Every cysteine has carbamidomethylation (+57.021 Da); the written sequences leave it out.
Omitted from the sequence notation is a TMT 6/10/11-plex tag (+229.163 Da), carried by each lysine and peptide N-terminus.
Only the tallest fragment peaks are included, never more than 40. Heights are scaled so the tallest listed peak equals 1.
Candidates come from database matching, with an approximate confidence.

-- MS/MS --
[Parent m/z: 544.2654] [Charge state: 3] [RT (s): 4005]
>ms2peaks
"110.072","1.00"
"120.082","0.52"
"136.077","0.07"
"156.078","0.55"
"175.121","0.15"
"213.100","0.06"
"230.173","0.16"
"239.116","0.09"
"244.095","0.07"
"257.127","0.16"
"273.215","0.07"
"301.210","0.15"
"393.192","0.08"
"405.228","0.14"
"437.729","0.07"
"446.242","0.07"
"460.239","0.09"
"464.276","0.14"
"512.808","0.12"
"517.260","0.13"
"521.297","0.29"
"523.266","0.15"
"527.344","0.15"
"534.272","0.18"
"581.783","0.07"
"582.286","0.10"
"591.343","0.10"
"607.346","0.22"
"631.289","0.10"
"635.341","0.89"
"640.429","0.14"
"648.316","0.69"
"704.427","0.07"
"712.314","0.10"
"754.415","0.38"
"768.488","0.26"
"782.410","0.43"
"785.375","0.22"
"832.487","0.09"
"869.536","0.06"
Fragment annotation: 175.121 [y1 +R], 712.314 [y5], 301.210 [b1 +A], 464.276 [b2 +Y], 521.297 [b3 +G], 635.341 [b4 +N], 782.410 [b5 +F], 460.239 [b6(2+) +H], 517.260 [b7(2+) +N], 581.783 [b8(2+) +E], 405.228 [y3-CH4SO], 534.272 [y4-CH4SO], 648.316 [y5-CH4SO], 785.375 [y6-CH4SO], 273.215 [a1], 607.346 [a4], 754.415 [a5], 244.095 [int. NE], 110.072 [immonium H], 120.082 [immonium F], 136.077 [immonium Y], 230.173 [tag ion], 582.286 [b8(2+)+i]
Rank 1: AYGNFHNEFM[Oxidation]R
Certainty: 0.99
Mods: oxidation on M10 | Molecular formula: C70[13C]4H104N19[15N]O20S | Calculated mass: 1629.7561 Da | Precursor mass error: +11.2 ppm | Cleavages seen: 9 of 10 | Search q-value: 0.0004 | From protein: 4Fe-4S ferredoxin iron-sulfur binding domain protein (Dhaf_0675, B8FVV4) | Location: 159-169 | Neutral mass: 1629.774 Da | Cleavage: one end was not made by the enzyme | Residues whose order the peaks leave open: F9-M10

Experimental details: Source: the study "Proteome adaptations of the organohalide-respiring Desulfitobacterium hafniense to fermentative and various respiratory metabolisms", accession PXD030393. The sample was prepared from Desulfitobacterium hafniense DCB-2. The sample: strain: DCB-2; material: cells; extract: OFF-Gel peptide fraction; fraction: 10. The digesting enzyme was trypsin. Fragment spectra were generated by HCD and measured on Orbitrap Fusion Lumos.